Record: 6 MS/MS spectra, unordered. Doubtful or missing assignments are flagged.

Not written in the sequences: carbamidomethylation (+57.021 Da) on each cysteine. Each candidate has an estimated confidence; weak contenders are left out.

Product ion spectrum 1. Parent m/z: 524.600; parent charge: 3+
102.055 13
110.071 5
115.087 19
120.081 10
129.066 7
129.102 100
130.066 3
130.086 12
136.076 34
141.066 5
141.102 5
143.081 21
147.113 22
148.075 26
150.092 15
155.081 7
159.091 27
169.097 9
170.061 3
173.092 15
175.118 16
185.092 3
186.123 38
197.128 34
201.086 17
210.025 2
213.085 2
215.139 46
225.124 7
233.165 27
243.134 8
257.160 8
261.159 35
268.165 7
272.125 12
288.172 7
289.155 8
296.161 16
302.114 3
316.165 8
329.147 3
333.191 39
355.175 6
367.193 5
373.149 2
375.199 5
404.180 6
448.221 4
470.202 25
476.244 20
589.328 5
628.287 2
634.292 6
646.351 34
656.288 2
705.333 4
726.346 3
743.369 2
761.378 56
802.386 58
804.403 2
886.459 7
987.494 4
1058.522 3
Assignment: ELAAEAGKPAWDWK
Confidence: 99%
Mods: none
Elemental formula: C73H106N18O21
Measured neutral mass: 1570.778 Da
Fragment matches: y1 (147.113); y2 (333.191); y3 (448.221); y4 (634.292); y5 (705.333); y6 (802.386); y8 (987.494); b2 (243.134); y1-H2O (129.102); y1-NH3 (130.086); y2-NH3 (316.165); b2-H2O (225.124); b3-H2O (296.161); b4-H2O (367.193); a1 (102.055); a2 (215.139); internal AGK (257.160); internal AAE (272.125); internal AEAG (329.147); internal PAW (355.175); internal AWD (373.149); internal PAWD (470.202); immonium W (159.091)

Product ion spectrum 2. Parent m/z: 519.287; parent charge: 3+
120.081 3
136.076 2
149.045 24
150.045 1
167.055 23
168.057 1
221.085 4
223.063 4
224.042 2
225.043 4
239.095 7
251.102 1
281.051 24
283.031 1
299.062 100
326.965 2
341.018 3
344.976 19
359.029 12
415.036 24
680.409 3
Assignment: ATSYVPGSIPSIVHK
Confidence: 60%
Measured neutral mass: 1554.839 Da
Fragment matches: y6 (680.409); immonium Y (136.076)

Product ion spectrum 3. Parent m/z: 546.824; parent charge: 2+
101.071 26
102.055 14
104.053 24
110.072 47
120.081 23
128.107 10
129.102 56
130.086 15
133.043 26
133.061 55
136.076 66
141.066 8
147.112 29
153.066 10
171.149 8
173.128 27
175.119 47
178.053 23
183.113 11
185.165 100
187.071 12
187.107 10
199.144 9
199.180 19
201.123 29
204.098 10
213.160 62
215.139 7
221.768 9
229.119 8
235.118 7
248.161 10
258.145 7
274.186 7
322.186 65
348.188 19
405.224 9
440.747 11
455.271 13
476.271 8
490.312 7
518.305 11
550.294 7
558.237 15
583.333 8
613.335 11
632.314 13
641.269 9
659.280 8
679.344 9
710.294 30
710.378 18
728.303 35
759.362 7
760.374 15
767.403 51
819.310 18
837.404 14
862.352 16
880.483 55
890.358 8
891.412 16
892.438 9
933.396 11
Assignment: VLLGPHISEK
Confidence: 99%
Mods: none
Elemental formula: C50H85N13O14
Measured neutral mass: 1091.633 Da
Fragment matches: y1 (147.112); y4 (476.271); y5 (613.335); y6 (710.378); y7 (767.403); y8 (880.483); y8++ (440.747); b2 (213.160); y1-H2O (129.102); y1-NH3 (130.086); y2-H2O (258.145); a2 (185.165); internal LGPH (405.224); immonium E (102.055); immonium H (110.072)

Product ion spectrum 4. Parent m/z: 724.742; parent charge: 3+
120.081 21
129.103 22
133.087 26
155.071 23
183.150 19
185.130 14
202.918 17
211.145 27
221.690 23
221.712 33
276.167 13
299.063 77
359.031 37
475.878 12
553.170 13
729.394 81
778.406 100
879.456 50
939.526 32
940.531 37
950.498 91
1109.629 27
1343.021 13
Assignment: KCDVILPLVAIATPIEYTR
Confidence: 90%
Mods: only the fixed ones
Elemental formula: C99H166N24O28S
Measured neutral mass: 2171.204 Da
Fragment matches: y2 (276.167); y6 (778.406); y7 (879.456); y8 (950.498); b6 (729.394); b8 (939.526); b10 (1109.629); b17-NH3++ (940.531); internal LP-CO (183.150); internal AI (185.130); internal LP (211.145)

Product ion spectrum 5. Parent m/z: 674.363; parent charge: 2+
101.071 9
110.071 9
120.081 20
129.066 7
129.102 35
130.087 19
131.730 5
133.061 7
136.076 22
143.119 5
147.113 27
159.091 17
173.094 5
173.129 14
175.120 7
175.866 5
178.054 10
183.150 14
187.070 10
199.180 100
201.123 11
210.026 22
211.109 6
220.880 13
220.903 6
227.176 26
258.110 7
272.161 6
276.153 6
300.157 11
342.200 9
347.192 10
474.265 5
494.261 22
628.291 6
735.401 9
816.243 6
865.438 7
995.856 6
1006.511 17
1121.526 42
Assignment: ILDAAEQLFAEK
Confidence: 99%
Mods: none
Elemental formula: C61H98N14O20
Measured neutral mass: 1346.711 Da
Fragment matches: y1 (147.113); y2 (276.153); y3 (347.192); y4 (494.261); y6 (735.401); y9 (1006.511); y10 (1121.526); b2 (227.176); b3 (342.200); y1-H2O (129.102); y1-NH3 (130.087); a2 (199.180); internal DA (187.070); immonium Q (101.071); immonium F (120.081)

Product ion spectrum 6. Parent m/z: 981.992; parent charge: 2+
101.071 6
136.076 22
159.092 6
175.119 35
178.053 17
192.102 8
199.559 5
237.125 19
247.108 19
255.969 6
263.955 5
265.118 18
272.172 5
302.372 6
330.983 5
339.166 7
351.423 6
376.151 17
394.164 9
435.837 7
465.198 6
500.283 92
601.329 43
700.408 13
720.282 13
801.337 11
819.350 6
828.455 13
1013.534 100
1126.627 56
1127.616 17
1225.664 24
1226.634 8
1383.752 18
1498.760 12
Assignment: YTEADGTVLGQQVTPLDR
Confidence: 99%
Mods: none
Elemental formula: C84H135N23O31
Measured neutral mass: 1961.969 Da
Fragment matches: y1 (175.119); y4 (500.283); y5 (601.329); y6 (700.408); y7 (828.455); y9 (1013.534); y10 (1126.627); y13 (1383.752); y14 (1498.760); b2 (265.118); b3 (394.164); b4 (465.198); b2-H2O (247.108); b3-H2O (376.151); b7-H2O (720.282); b8-H2O (819.350); a2 (237.125); immonium Q (101.071); immonium Y (136.076)

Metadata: The protease used was trypsin. The spectra were recorded on Orbitrap Fusion. The peak lists were processed by MaxQuant, which moves fragments of known charge to their 1+ m/z.